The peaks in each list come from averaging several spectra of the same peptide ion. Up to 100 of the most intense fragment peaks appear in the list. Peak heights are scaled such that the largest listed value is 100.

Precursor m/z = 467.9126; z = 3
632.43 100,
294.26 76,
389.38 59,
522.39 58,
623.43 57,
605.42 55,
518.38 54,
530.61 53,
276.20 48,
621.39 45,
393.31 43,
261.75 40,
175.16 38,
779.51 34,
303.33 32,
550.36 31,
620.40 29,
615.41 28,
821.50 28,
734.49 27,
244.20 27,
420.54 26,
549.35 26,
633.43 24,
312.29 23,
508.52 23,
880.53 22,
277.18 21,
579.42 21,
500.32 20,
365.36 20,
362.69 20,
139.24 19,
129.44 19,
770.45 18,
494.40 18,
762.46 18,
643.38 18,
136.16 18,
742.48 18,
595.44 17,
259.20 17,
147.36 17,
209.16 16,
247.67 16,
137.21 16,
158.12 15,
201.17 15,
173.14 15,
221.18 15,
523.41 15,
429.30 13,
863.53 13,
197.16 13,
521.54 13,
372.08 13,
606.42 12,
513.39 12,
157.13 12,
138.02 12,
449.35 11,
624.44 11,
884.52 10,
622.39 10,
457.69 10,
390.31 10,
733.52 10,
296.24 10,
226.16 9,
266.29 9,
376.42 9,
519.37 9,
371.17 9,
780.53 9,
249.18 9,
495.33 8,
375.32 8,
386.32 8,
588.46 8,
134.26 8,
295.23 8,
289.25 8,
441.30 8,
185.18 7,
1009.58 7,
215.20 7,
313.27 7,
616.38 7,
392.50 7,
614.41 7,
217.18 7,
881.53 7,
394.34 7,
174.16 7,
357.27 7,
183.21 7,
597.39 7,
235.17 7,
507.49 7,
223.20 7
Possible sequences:
1) RHVETFNELTR (99%)
Mods: none | Molecular formula: C60H96N20O19 | Calculated monoisotopic mass: 1400.7161 Da | Intensity explained: 48% | Order not fixed by the main ion series: R1-H2
Peak annotations: 175.16 = y1, 276.20 = y2, 389.38 = y3, 518.38 = y4, 632.43 = y5, 779.51 = y6, 880.53 = y7, 1009.58 = y8, 294.26 = b2, 393.31 = b3, 522.39 = b4, 261.75 = b4++, 312.29 = b5++, 770.45 = b6, 884.52 = b7, 507.49 = b8++, 259.20 = y2-NH3, 500.32 = y4-H2O, 375.32 = b3-H2O, 303.33 = b5-H2O++, 266.29 = a2, 365.36 = a3, 494.40 = a4, 605.42 = b10-H2O++ or b5-H2O, 623.43 = b5 or y10++, 394.34 = b3 isotope, 519.37 = y4 isotope, 523.41 = b4 isotope, 633.43 = y5 isotope, 780.53 = y6 isotope, 881.53 = y7 isotope

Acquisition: organism=Zea mays. MS/MS fragmentation: HCD. The fragment scans are low resolution (about ±0.5 m/z).